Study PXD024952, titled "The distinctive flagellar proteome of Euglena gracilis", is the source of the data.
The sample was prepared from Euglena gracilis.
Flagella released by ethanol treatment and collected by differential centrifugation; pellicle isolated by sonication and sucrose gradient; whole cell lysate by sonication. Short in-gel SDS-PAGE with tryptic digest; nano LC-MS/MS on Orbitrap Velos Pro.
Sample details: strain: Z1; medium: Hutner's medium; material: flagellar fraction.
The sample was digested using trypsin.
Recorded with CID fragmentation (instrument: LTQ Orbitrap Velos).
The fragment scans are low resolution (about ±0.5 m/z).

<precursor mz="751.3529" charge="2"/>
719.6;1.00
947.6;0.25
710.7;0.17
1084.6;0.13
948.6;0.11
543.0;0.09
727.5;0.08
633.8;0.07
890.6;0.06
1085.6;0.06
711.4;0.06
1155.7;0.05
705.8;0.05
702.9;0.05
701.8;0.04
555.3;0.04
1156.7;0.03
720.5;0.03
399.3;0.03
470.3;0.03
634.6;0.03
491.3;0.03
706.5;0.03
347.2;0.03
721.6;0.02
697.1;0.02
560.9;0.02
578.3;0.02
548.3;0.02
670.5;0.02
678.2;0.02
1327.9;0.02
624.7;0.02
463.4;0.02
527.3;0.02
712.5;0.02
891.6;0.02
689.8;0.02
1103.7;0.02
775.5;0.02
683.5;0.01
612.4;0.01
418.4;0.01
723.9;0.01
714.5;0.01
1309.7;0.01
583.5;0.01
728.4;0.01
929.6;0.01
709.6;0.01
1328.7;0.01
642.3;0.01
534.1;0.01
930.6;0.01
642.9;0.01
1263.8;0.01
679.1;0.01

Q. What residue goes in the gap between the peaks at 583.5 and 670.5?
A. Between the peaks lies a gap of 87.0, matching serine (S), for which the residue mass is 87.0.

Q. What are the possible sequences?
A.
- M[Oxidation]AQAHGYGSIASHR: confident

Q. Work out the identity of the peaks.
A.
399.3,y3
470.3,y4
583.5,y5
670.5,y6
727.5,y7
890.6,y8
947.6,y9
1084.6,y10
543.0,y10^2
1155.7,y11
578.3,y11^2
347.2,b3
555.3,b5
728.4,y7 M+1
891.6,y8 M+1
948.6,y9 M+1
1156.7,y11 M+1

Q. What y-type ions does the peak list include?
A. y3, y4, y5, y6, y7, y8, y9, y10 and y11.